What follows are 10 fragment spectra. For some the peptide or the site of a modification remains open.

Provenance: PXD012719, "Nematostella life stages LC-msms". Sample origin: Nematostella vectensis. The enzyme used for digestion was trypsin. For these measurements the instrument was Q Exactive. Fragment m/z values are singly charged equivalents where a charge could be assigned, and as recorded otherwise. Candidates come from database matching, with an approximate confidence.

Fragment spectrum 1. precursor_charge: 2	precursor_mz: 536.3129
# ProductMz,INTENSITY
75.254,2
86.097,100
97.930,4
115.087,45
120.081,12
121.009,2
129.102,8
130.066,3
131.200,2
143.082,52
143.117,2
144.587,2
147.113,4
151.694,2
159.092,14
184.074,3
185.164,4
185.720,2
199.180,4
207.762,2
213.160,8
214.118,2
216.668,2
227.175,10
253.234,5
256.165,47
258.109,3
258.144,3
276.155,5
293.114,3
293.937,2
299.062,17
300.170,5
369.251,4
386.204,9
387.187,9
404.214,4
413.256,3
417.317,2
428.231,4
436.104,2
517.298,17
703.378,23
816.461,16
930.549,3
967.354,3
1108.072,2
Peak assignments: 147.113 is y1, 276.155 is y2, 404.214 is y3, 517.298 is y4, 703.378 is y5, 816.461 is y6, 143.082 is b1, 256.165 is b2, 369.251 is b3, 129.102 is y1-H2O, 258.144 is y2-H2O, 386.204 is y3-H2O, 387.187 is y3-NH3, 115.087 is a1, 199.180 is internal-LL-CO, 227.175 is internal-LL, 258.109 is internal-QE, 300.170 is internal-LW, 413.256 is internal-LLW, 428.231 is internal-WIQ, 86.097 is imm. L/I, 159.092 is imm. W
Likeliest peptide: (+43.01)-VLLWIQEK
Confidence: strong, 90%
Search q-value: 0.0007
Observed mass: 1070.611 Da

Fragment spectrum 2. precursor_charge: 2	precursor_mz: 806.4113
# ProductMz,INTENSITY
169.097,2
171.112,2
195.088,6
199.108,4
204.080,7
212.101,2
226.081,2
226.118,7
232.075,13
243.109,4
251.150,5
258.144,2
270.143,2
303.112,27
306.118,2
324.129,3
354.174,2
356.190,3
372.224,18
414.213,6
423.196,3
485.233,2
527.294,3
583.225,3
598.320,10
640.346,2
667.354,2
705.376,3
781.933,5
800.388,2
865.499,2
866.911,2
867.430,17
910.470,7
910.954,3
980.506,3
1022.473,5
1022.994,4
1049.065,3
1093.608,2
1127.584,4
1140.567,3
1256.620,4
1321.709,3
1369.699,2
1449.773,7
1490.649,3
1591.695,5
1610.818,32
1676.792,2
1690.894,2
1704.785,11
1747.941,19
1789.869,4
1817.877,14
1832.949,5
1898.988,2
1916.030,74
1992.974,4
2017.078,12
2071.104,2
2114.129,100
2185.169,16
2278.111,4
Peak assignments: 867.430 is y7, 980.506 is y8, 1127.584 is y9, 1256.620 is y10, 1369.699 is y11, 243.109 is b2, 356.190 is b3, 485.233 is b4, 226.081 is b2-NH3
Likeliest peptide: NQLEFIPEHVETR
Confidence: moderate, 70%
Next best: another sequence or form, very weak, 30%
Observed mass: 1610.808 Da

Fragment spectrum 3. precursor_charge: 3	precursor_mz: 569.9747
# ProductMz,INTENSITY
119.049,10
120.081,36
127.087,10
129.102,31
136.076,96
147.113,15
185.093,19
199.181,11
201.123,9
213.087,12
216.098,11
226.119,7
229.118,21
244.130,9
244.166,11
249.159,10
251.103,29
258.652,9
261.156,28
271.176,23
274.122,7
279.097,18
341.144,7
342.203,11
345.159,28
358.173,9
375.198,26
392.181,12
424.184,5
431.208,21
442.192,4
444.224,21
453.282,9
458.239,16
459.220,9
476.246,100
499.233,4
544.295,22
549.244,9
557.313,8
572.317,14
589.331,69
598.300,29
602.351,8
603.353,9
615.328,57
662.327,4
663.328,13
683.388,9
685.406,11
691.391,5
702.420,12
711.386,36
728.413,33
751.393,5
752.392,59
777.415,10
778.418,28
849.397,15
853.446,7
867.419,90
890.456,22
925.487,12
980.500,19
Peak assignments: 147.113 is y1, 261.156 is y2, 375.198 is y3, 476.246 is y4, 589.331 is y5, 752.392 is y6, 867.419 is y7, 980.500 is y8, 271.176 is b2, 431.208 is b3, 544.295 is b4, 615.328 is b5, 728.413 is b6, 129.102 is y1-H2O, 244.130 is y2-NH3, 358.173 is y3-NH3, 458.239 is y4-H2O, 459.220 is y4-NH3, 127.087 is b2-H2O 2+, 598.300 is b5-NH3, 711.386 is b6-NH3, 201.123 is internal-LD-CO, 216.098 is internal-TN, 229.118 is internal-LD, 251.103 is internal-DY-CO, 274.122 is internal-C(+57.02)L, 279.097 is internal-DY, 342.203 is internal-LLD, 345.159 is internal-C(+57.02)LA, 392.181 is internal-LDY, 136.076 is imm. Y
Likeliest peptide: (+43.01)-VKC(+57.02)LALLDYLTNNK
Confidence: strong, 85%
Next best: another sequence or form, very weak, 15%
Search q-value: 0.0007
Observed mass: 1706.902 Da

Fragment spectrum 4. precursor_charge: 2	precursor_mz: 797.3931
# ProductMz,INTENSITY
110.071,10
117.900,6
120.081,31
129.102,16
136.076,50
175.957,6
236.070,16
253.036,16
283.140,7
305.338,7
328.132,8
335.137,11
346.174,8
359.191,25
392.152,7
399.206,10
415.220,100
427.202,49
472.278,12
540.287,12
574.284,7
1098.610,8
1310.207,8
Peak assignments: 415.220 is y4, 328.132 is b3, 427.202 is b4, 540.287 is b5, 399.206 is a4
Likeliest peptide: C(+39.99)ALVLAPDDLQPPTT
Confidence: weak, 40%
Next best: another sequence or form, weak, 60%
Observed mass: 1592.772 Da

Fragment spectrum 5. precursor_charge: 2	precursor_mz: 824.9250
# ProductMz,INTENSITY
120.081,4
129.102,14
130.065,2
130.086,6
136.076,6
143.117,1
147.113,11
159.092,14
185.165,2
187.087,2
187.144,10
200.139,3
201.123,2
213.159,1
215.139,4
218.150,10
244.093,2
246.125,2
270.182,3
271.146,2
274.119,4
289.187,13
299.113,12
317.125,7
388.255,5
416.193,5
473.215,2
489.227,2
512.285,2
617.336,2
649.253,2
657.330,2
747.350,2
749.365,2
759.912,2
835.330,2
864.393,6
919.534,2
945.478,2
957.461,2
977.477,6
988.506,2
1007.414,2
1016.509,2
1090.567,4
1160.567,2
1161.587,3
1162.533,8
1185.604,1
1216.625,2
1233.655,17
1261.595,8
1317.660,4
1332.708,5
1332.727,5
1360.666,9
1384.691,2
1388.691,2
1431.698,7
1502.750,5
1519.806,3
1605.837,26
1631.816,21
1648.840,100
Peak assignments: 147.113 is y1, 218.150 is y2, 289.187 is y3, 388.255 is y4, 919.534 is y8, 1233.655 is y11, 617.336 is y11 2+, 1332.727 is y12, 759.912 is y13 2+, 317.125 is b2, 416.193 is b3, 473.215 is b4, 1162.533 is b9, 1261.595 is b10, 1360.666 is b11, 1431.698 is b12, 1502.750 is b13, 129.102 is y1-H2O, 130.086 is y1-NH3, 200.139 is y2-H2O, 201.123 is y2-NH3, 1216.625 is y11-NH3, 299.113 is b2-H2O, 1648.840 is precursor, 270.182 is internal-VVA, 120.081 is imm. F, 159.092 is imm. W
Likeliest peptide: (+43.01)-SWVGEQFREVVAAK
Confidence: strong, 90%
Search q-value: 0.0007
Observed mass: 1647.835 Da

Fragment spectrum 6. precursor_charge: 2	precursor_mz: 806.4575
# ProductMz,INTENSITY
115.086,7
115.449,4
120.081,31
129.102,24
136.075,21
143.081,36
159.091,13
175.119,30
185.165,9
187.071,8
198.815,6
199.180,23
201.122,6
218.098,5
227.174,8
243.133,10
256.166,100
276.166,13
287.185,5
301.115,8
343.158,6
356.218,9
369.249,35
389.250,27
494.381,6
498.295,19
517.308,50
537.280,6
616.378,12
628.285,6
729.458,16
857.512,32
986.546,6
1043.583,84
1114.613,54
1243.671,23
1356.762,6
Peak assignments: 175.119 is y1, 276.166 is y2, 389.250 is y3, 517.308 is y4, 616.378 is y5, 729.458 is y6, 857.512 is y7, 1043.583 is y9, 1114.613 is y10, 1243.671 is y11, 143.081 is b1, 256.166 is b2, 369.249 is b3, 498.295 is b4, 115.086 is a1, 187.071 is internal-GE, 199.180 is internal-LL-CO, 227.174 is internal-LL, 243.133 is internal-LE, 356.218 is internal-LLE
Likeliest peptide: (+43.01)-VLLEAGEQLVQLTR
Confidence: strong, 90%
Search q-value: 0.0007
Observed mass: 1610.900 Da

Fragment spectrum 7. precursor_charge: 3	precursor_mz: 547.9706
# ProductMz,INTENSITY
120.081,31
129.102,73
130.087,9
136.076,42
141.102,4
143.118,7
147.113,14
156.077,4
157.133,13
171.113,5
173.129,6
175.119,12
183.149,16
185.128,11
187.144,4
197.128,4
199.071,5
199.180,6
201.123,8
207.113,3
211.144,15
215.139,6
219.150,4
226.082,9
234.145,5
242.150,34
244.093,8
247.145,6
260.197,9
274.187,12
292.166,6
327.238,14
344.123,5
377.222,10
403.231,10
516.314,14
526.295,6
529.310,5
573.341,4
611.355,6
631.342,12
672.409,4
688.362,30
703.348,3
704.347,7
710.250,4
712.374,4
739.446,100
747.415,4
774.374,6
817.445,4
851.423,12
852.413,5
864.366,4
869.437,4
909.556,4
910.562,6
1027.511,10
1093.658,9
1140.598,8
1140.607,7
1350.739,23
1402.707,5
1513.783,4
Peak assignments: 147.113 is y1, 234.145 is y2, 712.374 is y6, 1027.511 is y9, 1140.598 is y10, 1350.739 is y12, 292.166 is b2, 817.445 is b7, 129.102 is y1-H2O, 130.087 is y1-NH3, 136.076 is imm. Y
Likeliest peptide: KYPLLSDINHQVSK
Confidence: strong, 95%
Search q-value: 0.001
Observed mass: 1640.890 Da

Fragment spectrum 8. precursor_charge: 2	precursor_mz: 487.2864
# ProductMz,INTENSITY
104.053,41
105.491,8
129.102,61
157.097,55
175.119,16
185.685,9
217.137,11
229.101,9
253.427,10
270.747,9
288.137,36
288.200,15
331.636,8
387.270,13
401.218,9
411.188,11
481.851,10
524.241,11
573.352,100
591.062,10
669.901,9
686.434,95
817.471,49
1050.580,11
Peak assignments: 175.119 is y1, 288.200 is y2, 387.270 is y3, 573.352 is y4, 686.434 is y5, 817.471 is y6, 157.097 is b1, 288.137 is b2, 401.218 is b3, 129.102 is a1, 104.053 is imm. M
Likeliest peptide: (+43.01)-LMIWVLR
Confidence: strong, 90%
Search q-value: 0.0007
Observed mass: 972.558 Da

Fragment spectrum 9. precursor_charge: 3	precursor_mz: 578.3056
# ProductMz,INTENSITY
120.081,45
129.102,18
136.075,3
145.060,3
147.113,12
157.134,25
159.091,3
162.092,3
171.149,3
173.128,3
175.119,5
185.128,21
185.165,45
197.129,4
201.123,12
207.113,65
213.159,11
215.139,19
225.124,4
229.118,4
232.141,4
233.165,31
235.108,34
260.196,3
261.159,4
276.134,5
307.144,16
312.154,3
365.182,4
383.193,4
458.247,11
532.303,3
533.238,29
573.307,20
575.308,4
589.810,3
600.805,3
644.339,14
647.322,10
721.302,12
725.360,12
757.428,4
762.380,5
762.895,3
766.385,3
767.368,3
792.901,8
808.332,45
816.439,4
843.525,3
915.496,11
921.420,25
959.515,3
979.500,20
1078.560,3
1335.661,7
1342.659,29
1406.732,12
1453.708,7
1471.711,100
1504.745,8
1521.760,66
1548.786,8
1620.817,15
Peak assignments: 175.119 is y1, 458.247 is y3, 816.439 is y6, 979.500 is y7, 1078.560 is y8, 575.308 is y9 2+, 1335.661 is y11, 725.360 is y12 2+, 1548.786 is y13, 185.128 is b2, 766.385 is y13-NH3 2+, 157.134 is a2, 136.075 is imm. Y, 159.091 is imm. W
Likeliest peptide: LAVNGEAVYETKPWR
Confidence: strong, 90%
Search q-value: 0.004
Observed mass: 1731.895 Da

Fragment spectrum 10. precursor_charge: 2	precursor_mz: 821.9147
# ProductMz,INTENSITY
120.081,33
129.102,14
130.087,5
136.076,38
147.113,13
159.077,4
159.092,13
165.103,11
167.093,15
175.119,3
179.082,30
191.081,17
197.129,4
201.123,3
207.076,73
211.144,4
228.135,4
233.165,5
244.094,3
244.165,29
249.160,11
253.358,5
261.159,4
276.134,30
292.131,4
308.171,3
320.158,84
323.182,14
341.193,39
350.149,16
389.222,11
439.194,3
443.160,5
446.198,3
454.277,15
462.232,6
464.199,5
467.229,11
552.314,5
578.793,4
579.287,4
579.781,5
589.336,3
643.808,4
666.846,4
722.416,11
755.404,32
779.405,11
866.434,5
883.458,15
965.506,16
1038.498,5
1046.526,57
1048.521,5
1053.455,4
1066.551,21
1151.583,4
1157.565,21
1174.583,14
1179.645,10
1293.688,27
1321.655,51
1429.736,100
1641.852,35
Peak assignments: 175.119 is y1, 552.314 is y4, 722.416 is y6, 965.506 is y8, 1066.551 is y9, 1179.645 is y10, 1293.688 is y11, 350.149 is b2, 464.199 is b3, 1048.521 is y9-H2O, 136.076 is imm. Y, 159.092 is imm. W
Likeliest peptide: YWNLTNEGITYLR
Confidence: strong, 90%
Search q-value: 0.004
Observed mass: 1641.815 Da